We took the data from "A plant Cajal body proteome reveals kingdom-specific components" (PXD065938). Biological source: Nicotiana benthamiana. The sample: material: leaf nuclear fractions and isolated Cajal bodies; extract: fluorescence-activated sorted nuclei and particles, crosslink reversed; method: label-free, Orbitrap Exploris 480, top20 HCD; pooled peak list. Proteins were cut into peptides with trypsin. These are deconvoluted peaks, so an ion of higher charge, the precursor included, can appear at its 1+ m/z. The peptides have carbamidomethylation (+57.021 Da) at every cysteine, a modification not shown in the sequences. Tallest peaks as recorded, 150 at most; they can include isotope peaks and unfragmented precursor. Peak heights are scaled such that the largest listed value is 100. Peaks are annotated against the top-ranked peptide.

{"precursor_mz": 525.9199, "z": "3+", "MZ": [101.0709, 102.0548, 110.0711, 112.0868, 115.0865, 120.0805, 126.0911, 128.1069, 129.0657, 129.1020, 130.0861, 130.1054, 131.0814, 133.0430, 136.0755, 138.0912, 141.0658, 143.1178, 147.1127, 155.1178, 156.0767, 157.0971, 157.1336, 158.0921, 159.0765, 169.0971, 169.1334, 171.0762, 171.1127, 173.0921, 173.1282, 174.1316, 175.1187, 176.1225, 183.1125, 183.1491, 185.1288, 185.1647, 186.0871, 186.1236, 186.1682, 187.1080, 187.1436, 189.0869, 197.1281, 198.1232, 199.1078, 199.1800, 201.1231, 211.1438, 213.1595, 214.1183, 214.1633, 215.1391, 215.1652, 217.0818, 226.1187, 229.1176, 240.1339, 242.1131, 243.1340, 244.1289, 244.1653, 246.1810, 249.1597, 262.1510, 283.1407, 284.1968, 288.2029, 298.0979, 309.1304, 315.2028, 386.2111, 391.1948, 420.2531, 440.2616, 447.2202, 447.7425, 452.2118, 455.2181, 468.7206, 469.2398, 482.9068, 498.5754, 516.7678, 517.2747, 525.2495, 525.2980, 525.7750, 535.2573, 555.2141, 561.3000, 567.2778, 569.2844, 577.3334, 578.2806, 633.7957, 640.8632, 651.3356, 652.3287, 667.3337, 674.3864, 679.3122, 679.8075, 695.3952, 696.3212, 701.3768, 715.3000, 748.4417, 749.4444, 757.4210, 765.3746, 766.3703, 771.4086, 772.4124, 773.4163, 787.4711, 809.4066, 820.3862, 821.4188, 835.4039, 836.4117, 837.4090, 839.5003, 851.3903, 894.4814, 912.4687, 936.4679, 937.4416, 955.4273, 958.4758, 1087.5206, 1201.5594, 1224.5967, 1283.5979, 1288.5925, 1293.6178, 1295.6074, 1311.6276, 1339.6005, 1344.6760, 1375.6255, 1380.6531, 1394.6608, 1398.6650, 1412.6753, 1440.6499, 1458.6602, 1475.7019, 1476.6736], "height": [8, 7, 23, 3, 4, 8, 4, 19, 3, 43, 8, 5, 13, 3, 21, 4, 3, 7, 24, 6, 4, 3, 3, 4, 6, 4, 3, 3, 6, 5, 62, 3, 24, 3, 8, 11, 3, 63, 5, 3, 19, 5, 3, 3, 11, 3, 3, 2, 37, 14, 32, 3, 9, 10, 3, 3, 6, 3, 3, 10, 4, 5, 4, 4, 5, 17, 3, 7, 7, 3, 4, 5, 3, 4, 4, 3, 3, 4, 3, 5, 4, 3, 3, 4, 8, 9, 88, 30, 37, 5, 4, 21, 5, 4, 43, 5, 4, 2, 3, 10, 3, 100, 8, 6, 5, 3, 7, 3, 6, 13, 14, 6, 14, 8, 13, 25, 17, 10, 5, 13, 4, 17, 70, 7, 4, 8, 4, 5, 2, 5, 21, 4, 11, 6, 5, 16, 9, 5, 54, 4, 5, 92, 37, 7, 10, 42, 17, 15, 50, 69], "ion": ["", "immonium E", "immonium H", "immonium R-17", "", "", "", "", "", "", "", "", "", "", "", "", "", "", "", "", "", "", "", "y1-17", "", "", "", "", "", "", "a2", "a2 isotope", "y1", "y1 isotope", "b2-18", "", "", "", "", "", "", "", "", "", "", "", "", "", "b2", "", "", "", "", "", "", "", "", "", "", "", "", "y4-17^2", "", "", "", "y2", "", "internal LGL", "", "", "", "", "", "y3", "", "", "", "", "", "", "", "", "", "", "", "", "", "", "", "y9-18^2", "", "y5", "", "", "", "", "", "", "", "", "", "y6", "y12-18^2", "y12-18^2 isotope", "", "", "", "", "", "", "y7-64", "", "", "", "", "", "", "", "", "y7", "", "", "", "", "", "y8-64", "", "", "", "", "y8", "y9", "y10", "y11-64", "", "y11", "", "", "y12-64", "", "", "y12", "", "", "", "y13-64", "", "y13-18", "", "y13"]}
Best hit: VTSSNEHM(ox)LGLESR
Confidence in the match: very high
Modifications: oxidation on M8
Chemical formula: C63H106N20O25S
Precursor mass error: +1.3 ppm
Explained intensity: 37%
Bonds covered: 12 of 13